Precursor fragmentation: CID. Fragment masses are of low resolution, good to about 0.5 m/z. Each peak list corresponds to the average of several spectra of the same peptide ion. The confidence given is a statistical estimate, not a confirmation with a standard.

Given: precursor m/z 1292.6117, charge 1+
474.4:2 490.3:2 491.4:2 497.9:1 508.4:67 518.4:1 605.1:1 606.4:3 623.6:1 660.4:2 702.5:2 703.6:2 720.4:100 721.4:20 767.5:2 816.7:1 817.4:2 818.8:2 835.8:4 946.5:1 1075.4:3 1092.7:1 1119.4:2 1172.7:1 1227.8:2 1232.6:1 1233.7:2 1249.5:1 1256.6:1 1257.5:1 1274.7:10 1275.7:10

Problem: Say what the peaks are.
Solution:
y4 508.4
y6 +PD 720.4
parent-H2O 1274.7
y6 isotope 721.4

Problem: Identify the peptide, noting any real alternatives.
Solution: LSQEDPDYGIR, firm, 99%

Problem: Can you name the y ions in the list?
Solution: y4 and y6.